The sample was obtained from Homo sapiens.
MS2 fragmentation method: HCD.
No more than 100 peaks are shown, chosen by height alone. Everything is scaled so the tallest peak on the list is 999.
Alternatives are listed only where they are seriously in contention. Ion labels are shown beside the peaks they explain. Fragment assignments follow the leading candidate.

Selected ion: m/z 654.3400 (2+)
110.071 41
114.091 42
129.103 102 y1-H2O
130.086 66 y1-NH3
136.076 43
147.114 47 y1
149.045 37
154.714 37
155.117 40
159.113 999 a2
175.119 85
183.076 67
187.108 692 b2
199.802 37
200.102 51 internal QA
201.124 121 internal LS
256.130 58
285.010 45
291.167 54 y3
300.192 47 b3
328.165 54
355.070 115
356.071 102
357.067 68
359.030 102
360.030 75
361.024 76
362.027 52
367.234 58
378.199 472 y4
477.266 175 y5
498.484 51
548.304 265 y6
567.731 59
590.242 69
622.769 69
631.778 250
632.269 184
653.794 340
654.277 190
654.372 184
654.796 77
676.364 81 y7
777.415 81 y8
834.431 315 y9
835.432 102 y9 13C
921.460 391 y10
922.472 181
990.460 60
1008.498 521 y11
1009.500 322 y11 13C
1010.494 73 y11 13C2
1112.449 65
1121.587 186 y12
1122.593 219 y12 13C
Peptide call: SVLSSGTQAVSGSK
Probability: 90%
Other possibilities: none
Modifications: none
Elemental formula: C53H94N16O22
Theoretical neutral mass: 1306.6729 Da
Error: -5.7 ppm
Share of listed intensity explained: 64%
Protein match: Methylosome protein WDR77 (WDR77, Q9BQA1)
Location: 132-145
Protein's organism: Homo sapiens
Neutral mass: 1306.665 Da
Order not shown by the fragments: S1-V2, G12-S13